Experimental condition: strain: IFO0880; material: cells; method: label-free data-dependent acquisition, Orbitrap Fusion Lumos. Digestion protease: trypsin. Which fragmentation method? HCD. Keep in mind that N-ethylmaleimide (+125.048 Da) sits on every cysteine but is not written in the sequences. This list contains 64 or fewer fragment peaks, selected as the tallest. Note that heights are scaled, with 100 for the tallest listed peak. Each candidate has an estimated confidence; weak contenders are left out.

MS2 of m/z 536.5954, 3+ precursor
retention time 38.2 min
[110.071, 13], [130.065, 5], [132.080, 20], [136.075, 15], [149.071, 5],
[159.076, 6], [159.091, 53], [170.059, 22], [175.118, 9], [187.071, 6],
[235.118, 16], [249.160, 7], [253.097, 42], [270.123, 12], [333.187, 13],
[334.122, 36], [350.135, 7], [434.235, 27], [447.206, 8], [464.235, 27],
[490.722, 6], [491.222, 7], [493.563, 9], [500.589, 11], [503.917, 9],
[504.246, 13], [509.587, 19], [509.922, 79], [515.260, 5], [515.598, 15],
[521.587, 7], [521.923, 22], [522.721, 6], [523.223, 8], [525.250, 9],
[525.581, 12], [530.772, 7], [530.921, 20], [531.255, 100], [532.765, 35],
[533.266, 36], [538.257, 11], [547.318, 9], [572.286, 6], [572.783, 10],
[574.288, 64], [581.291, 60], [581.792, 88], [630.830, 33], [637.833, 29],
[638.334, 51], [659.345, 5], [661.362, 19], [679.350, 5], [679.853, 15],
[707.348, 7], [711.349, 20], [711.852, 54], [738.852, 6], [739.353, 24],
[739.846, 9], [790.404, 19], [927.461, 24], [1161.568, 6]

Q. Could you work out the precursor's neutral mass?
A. The neutral mass is 1606.764 Da, from (m/z − 1.00728) × 3.

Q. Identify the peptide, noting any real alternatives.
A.
- WM(ox)IPHHENLTGTR, firm

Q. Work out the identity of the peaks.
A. 110.071 is H immonium, 159.091 is W immonium, 175.118 is y1, 270.123 is b2-CH4SO, 333.187 is y3, 334.122 is b2, 434.235 is y4, 447.206 is b3, 464.235 is y8++, 515.260 is prec-CH4SO+++, 522.721 is b8-NH3++, 523.223 is b8-NH3++ isotope, 530.921 is prec-NH3+++, 532.765 is y9++, 533.266 is y9++ isotope, 547.318 is y5, 572.286 is y10-H2O++, 572.783 is y10-NH3++, 581.291 is y10++, 637.833 is y11++, 661.362 is y6, 679.350 is y12-CH4SO++, 711.349 is y12++, 790.404 is y7, 927.461 is y8, 1161.568 is y10